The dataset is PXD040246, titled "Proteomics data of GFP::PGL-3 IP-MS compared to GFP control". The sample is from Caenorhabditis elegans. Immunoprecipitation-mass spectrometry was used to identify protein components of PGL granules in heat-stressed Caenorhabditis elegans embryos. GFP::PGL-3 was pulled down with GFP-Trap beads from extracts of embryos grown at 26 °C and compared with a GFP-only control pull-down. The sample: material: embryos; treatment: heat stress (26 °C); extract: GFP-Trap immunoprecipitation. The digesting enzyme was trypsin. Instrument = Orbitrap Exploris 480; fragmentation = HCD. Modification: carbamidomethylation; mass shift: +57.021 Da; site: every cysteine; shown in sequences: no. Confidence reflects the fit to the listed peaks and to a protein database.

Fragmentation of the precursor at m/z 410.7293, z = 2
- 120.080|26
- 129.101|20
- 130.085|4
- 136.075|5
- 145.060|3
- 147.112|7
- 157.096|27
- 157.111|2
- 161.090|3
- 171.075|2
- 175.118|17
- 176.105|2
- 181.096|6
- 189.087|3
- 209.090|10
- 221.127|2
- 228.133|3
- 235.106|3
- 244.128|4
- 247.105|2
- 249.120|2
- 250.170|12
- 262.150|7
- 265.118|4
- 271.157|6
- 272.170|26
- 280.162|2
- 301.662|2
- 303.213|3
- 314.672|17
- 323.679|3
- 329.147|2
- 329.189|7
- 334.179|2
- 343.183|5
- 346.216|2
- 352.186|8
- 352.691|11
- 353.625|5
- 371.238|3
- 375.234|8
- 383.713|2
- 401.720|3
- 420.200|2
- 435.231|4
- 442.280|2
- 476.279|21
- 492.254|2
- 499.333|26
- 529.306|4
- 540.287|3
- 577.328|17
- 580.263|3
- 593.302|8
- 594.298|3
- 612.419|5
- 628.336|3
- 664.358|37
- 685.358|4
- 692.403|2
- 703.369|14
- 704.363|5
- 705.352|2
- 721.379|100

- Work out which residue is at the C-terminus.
  Residue: arginine (R).

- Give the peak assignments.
  175.118,y1 +R
262.150,y2 +S
375.234,y3 +L
476.279,y4 +T
577.328,y5 +T
664.358,y6 +S
721.379,y7 +G
157.096,b2 +VG
244.128,b3 +S
280.162,y5-18(2+)
323.679,y6-18(2+)
703.369,y7-18
352.186,y7-18(2+)
129.101,a2
401.720,parent-18(2+)
145.060,internal GS
161.090,internal ST-28
171.075,internal ST-18
189.087,internal ST

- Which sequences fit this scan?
  VGSTTLSR (prob. 99%)

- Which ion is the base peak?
  What appears at m/z 721.379 is y7, namely the last 7 residues (GSTTLSR), charge 1+.

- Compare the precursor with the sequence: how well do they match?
  Theory gives m/z 410.7298; the error is then -1.2 ppm.

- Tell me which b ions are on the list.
  b2 and b3.

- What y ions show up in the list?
  y1, y2, y3, y4, y5, y6 and y7.